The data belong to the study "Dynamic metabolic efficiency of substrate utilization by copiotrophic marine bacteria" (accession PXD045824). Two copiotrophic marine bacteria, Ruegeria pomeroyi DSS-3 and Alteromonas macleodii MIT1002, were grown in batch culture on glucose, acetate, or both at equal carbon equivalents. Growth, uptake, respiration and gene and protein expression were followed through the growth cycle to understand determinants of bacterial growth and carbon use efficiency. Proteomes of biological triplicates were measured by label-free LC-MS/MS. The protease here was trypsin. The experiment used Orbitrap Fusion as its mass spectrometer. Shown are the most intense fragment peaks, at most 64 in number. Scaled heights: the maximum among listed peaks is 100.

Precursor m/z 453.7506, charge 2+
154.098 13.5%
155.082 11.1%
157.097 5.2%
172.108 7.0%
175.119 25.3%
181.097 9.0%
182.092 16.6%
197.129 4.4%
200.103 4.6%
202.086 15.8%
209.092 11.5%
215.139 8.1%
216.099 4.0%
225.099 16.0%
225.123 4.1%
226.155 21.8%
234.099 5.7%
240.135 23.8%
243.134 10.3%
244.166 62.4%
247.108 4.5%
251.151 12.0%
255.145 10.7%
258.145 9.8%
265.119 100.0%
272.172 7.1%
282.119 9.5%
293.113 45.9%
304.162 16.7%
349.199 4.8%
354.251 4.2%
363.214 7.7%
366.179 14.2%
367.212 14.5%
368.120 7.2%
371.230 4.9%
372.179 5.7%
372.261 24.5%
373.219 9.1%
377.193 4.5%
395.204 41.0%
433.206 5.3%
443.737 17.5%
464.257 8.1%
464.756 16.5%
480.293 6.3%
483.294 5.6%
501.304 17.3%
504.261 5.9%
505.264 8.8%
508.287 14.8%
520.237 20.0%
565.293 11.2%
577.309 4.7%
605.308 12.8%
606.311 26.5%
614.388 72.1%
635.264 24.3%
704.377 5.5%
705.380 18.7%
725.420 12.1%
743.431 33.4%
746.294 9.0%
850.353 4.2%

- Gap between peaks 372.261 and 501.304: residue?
  The difference is 129.043, which corresponds to glutamate (E), residue mass 129.043.

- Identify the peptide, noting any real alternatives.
  YELEKPK
Reliability: near certain, 99%

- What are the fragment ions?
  [(244.166, "y2"), (372.261, "y3"), (501.304, "y4"), (614.388, "y5"), (743.431, "y6"), (293.113, "b2"), (226.155, "y2-H2O"), (354.251, "y3-H2O"), (483.294, "y4-H2O"), (725.420, "y6-H2O"), (363.214, "y6-H2O++"), (265.119, "a2"), (371.230, "int. LEK"), (372.179, "int. ELE")]
Probable second peptide in the scan: HSGLISQDSEER (3+, m/z 453.22): y1 175.119, b2 225.099, b3 282.119, y2 304.162, b4 395.204, y3 433.206, b5 508.287, y4 520.237, y5 635.264, y7 850.353